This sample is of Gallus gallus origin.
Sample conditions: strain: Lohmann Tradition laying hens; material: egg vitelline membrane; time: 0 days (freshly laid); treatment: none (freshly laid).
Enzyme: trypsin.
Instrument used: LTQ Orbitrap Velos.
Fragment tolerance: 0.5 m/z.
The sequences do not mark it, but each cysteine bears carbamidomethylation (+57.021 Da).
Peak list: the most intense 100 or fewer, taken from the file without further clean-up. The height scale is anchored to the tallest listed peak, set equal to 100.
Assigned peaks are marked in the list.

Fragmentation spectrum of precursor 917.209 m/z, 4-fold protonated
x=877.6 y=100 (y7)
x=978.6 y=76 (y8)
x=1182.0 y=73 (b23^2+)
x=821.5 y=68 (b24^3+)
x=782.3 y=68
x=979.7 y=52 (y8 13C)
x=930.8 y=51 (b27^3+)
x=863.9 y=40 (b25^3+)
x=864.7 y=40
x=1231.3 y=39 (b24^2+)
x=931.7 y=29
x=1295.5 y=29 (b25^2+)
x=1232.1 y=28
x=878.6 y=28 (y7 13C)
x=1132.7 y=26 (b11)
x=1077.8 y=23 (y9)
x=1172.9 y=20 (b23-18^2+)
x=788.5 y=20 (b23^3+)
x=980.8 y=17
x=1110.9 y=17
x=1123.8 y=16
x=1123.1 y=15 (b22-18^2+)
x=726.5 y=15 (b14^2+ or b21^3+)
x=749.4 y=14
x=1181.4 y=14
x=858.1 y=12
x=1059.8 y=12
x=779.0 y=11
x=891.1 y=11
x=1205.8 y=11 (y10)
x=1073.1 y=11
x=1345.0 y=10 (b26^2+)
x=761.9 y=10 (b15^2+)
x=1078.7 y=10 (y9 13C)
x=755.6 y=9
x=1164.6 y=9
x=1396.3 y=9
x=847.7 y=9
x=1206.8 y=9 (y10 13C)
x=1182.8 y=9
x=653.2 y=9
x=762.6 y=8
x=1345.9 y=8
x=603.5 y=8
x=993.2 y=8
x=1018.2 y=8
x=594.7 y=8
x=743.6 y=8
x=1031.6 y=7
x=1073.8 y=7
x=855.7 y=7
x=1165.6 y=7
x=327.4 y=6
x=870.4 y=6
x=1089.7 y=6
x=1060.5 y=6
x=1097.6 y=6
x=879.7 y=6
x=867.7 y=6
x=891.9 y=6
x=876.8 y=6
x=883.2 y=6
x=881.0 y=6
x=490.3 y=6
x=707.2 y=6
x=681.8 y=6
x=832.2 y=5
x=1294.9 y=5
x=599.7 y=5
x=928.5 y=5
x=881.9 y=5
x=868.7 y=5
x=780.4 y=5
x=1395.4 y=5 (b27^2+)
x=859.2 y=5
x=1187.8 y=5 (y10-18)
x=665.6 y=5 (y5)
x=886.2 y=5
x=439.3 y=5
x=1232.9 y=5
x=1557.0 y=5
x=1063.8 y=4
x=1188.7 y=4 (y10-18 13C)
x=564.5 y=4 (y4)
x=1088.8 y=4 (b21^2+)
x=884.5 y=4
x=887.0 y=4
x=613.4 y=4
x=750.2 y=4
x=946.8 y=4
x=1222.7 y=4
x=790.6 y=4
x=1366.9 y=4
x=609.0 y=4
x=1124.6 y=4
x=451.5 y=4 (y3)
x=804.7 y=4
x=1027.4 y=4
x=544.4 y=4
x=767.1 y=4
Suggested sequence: HSSLNAAHNTVTFAAGLHECGSVVQVTPDTLIYR
Probability: 0.99
Modifications: only the fixed ones; Chemical formula: C159H249N47O51S; Theoretical neutral mass: 3664.8056 Da; Intensity explained: 54%; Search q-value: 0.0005